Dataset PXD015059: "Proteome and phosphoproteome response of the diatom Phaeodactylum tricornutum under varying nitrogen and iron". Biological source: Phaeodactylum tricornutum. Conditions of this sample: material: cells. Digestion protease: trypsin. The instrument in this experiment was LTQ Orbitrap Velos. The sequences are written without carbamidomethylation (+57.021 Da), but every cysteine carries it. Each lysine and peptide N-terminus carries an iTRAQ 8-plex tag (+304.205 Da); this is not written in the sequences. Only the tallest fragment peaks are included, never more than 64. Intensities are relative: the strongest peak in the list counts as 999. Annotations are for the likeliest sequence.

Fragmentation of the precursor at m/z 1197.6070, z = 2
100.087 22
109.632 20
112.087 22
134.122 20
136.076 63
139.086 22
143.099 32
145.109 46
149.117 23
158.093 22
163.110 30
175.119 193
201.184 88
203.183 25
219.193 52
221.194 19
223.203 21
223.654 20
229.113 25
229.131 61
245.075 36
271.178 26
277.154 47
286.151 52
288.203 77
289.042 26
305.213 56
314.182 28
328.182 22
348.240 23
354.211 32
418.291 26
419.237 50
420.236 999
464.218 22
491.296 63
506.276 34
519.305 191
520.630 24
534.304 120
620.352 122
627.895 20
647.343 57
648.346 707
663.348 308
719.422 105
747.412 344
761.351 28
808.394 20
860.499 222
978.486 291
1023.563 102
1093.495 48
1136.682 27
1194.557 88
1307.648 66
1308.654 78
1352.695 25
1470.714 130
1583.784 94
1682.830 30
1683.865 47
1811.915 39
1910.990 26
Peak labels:
y1: 175.119
y2: 288.203
b1: 420.236
b2: 519.305
b3: 648.346
b4: 747.412
b5: 860.499
b6: 1023.563
y1-NH3: 158.093
y2-NH3: 271.178
y4-CH4SO: 534.304
y8-CH4SO: 978.486
y10-CH4SO: 1194.557
y11-CH4SO: 1307.648
y13-CH4SO: 1583.784
a3: 620.352
a4: 719.422
int(DE): 245.075
int(IY): 277.154
imm. R-NH3: 112.087
imm. Y: 136.076
tag ion: 305.213
y11-CH4SO M+1: 1308.654
Plausible peptides:
* DVEVIYLTDSIDEYM[+15.9949]LR (near certain)
Modified residues: oxidation on M15; Mass error: +0.6 ppm; Share of listed intensity explained: 70%; Precursor neutral mass: 2393.199 Da